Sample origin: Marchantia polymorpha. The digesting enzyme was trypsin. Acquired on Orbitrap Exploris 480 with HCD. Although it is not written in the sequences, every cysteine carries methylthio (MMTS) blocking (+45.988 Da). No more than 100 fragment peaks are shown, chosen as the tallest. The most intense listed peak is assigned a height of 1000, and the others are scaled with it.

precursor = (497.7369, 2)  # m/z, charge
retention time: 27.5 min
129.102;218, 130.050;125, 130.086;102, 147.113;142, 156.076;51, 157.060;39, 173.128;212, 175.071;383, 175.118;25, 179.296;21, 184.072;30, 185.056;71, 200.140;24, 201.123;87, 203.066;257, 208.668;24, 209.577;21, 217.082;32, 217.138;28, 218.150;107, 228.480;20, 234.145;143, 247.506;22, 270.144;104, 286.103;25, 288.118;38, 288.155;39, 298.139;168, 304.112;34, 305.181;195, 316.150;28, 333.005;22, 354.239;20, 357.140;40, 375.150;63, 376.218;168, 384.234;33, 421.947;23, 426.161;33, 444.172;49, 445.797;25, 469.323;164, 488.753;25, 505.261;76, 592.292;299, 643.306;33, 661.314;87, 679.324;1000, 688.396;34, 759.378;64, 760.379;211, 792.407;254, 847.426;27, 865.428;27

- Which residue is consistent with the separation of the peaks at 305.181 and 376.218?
  The step is 71.037; alanine (A) has residue mass 71.037 and matches it.

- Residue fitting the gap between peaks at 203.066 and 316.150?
  The gap is 113.084, which matches leucine or isoleucine (L/I), residue mass 113.084.

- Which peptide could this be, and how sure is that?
  DSLSSEASAK 99%

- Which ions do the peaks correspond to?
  {"y1-H2O": 129.10, "y1-NH3": 130.09, "y1": 147.11, "a2": 175.07, "b2-H2O": 185.06, "y2-H2O": 200.14, "y2-NH3": 201.12, "b2": 203.07, "int. SE": 217.08, "y2": 218.15, "int. SSE-H2O": 286.10, "int. SEA": 288.12, "a3": 288.16, "b3-H2O": 298.14, "int. SSE": 304.11, "y3": 305.18, "b3": 316.15, "int. SSEA": 375.15, "y4": 376.22, "y5": 505.26, "y6": 592.29, "y7-H2O": 661.31, "y7": 679.32, "y8": 792.41}

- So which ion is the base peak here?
  The ion at m/z 679.324 is y7, corresponding to the last 7 residues (SSEASAK), charge 1+.

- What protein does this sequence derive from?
  Conserved oligomeric Golgi complex subunit 1 (AXG93_2269s1150, A0A176VIL8), residues 482 to 491; the same sequence is also encoded elsewhere (other genes: 1).

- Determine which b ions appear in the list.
  b2 and b3.

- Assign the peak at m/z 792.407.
  Peak at m/z 792.407, assigned y8: the last 8 residues (LSSEASAK), charge 1+.